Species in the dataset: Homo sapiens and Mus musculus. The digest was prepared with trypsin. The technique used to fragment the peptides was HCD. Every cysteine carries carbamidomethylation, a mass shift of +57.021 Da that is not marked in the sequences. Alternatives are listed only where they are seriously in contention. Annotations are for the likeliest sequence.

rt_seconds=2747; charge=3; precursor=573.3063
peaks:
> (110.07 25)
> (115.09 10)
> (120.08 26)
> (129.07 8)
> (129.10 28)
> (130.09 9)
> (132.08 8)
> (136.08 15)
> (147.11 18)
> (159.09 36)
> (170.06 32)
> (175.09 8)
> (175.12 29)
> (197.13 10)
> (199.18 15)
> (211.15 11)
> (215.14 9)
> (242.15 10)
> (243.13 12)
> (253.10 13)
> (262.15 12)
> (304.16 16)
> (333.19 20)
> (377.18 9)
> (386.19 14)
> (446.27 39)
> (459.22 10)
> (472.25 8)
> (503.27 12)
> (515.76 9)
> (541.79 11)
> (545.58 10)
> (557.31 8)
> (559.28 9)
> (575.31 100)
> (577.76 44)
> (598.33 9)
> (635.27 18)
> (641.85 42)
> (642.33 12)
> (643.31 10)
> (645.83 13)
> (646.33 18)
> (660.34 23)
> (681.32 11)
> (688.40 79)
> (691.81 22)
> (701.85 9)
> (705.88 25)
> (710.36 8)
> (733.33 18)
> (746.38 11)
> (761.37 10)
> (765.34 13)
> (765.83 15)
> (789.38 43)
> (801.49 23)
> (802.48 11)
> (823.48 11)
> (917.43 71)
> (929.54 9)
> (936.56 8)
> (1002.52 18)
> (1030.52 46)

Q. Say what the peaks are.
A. y1 +R at 175.12, y2 +S at 262.15, y3 +A at 333.19, y4 +I at 446.27, y5 +E at 575.31, y6 +I at 688.40, y7 +L at 801.49, y8 +Q at 929.54, b4 at 472.25, b5 +S at 559.28, b6 +T at 660.34, b7 +E at 789.38, b8 +Q at 917.43, b8++ at 459.22, b9 +L at 1030.52, b9++ at 515.76, y5-H2O at 557.31, b6-H2O at 642.33, b6-NH3 at 643.31, b7-H2O++ at 386.19, a9 at 1002.52, int(IE-CO) at 215.14, int(QL) at 242.15, int(IE) at 243.13

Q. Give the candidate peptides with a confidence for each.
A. SRVESTEQLIEIASR
Chance of being right: 0.99
Other possibilities: none in contention

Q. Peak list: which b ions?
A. b4, b5, b6, b7, b8 and b9.